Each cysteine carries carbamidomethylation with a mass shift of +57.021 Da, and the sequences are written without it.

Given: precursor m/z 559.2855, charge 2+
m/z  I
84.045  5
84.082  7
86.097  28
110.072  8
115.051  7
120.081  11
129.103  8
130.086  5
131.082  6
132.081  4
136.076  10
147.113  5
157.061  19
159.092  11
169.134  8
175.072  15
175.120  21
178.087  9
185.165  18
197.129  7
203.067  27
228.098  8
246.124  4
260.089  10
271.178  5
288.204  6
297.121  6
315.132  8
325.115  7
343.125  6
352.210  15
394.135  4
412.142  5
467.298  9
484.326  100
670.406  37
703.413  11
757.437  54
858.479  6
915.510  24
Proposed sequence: SDGTSWPVLR
Chance of being right: 99%
Alternatives: -
Modifications: none; Molecular formula: C49H76N14O16; Bonds covered: 7 of 9; Source protein: CORD and CS domain-containing protein (FUG_LOCUS257655, A0A2H3GCF7); Protein positions: 289-298; Neutral mass: 1116.556 Da
Marked peaks:
484.326 y4
757.437 y6
670.406 y5
86.097 immonium L/I
203.067 b2
915.510 y8
175.120 y1
175.072 a2
159.092 immonium W
260.089 b3
467.298 y4-NH3
169.134 internal PV-CO
197.129 internal PV
343.125 b4-H2O
288.204 y2
858.479 y7
271.178 y2-NH3

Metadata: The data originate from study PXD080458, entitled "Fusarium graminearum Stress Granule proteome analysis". Sample origin: Fusarium graminearum. Experimental condition: extract: stress granule-enriched fraction. The proteins were cleaved with trypsin. Note that the instrument was Q Exactive.